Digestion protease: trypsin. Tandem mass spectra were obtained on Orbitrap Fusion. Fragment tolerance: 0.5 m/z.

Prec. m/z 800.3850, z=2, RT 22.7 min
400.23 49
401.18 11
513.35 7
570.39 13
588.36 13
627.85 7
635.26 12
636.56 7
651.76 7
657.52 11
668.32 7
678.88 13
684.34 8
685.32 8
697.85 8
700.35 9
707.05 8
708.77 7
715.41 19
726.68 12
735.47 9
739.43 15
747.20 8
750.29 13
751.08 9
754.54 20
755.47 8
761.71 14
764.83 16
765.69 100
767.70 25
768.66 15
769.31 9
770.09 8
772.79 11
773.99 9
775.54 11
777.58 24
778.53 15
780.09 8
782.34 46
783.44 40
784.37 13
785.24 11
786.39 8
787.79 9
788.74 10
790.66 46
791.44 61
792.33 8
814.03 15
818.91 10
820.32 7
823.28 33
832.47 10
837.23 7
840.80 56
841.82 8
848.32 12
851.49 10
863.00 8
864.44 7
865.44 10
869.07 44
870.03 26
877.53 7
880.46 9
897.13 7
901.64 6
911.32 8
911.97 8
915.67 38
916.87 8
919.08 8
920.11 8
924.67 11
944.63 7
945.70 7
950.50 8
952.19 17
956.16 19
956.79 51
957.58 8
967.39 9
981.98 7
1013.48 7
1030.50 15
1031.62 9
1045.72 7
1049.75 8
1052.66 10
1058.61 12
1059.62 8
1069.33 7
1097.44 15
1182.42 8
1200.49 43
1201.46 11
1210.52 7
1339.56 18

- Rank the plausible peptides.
  GLAGAAEDEESGLPGAR
ID confidence: secure, 99%

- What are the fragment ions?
  400.23 -> y4+, 401.18 -> y4+ 13C, 513.35 -> y5+, 570.39 -> y6+ or b7+, 657.52 -> y7+, 685.32 -> b8+, 715.41 -> y15++, 791.44 -> prec-H2O++, 915.67 -> y9+, 916.87 -> y9+ 13C, 1030.50 -> y10+ or b11+, 1069.33 -> b12-H2O+, 1182.42 -> b13-H2O+, 1200.49 -> b13+, 1201.46 -> b13+ 13C

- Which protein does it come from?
  WD repeat-containing protein 81 (WDR81, A0A3Q2HUG6), residues 1023 to 1039.

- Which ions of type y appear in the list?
  y4, y5, y7, y9 and y15.

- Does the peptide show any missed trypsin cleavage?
  No site was missed.